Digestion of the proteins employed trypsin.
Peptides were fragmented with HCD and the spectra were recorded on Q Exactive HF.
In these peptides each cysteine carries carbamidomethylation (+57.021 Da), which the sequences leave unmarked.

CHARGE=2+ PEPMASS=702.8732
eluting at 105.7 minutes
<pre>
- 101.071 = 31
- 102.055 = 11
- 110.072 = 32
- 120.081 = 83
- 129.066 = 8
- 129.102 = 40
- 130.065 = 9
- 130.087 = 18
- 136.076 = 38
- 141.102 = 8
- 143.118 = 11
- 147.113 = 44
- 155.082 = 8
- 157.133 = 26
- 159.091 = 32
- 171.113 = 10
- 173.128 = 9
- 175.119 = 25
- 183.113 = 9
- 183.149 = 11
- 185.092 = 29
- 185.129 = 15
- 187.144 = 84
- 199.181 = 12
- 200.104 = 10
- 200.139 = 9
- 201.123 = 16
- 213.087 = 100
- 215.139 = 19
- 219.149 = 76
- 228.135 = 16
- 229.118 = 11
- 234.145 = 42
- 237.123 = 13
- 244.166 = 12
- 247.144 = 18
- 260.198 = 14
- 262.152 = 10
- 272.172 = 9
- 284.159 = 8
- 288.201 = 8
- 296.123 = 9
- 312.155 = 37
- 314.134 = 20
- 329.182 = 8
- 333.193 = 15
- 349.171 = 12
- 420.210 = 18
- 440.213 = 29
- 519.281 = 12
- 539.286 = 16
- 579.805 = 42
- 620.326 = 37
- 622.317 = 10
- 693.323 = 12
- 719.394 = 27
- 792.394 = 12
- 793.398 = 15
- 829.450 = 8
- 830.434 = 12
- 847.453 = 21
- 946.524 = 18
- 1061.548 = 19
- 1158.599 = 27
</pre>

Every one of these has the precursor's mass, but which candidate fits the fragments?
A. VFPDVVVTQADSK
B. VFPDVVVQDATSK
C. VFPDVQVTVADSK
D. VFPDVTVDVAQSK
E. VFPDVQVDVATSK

VFPDVQVTVADSK, labeled C. b and y ions that find a matching peak: 10 for A, 8 for B, 13 for C, 8 for D and 10 for E.

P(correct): 99%
Annotation: 120.08 imm. F, 219.15 a_2, 147.11 y_1, 234.15 y_2, 579.81 y_11++, 129.10 y_1-H2O, 620.33 y_6, 312.16 PDV internal, 101.07 imm. Q, 440.21 PDVQ internal, 1158.60 y_11, 719.39 y_7, 847.45 y_8, 1061.55 y_10, 946.52 y_9, 130.09 y_1-NH3, 247.14 b_2, 420.21 y_4, 539.29 PDVQV internal, 349.17 y_3, 830.43 y_8-NH3, 519.28 y_5, 829.45 y_8-H2O, 329.18 QVT internal